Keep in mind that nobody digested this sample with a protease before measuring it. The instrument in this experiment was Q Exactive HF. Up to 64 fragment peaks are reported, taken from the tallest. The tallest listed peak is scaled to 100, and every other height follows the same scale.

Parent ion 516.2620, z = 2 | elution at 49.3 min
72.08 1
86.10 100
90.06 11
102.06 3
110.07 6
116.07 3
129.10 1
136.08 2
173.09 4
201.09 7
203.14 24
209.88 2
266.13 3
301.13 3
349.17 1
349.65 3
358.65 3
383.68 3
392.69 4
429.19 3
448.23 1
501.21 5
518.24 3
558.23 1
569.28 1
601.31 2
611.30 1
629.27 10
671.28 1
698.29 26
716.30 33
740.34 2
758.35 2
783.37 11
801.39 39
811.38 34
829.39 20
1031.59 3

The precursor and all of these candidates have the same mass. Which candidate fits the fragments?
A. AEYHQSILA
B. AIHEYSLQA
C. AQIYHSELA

A fits best. Per candidate, the matched b and y ions number 8 for A, 1 for B and 3 for C.

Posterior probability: 0.99
Annotation:
86.10: immonium L/I
801.39: a7
811.38: b7-H2O
716.30: b6
698.29: b6-H2O
203.14: y2
829.39: b7
90.06: y1
629.27: b5
201.09: b2
110.07: immonium H
501.21: b4
173.09: a2
301.13: internal YH
429.19: internal YHQ
102.06: immonium E
349.65: b6-H2O 2+
266.13: internal HQ
358.65: b6 2+
136.08: immonium Y
558.23: internal EYHQ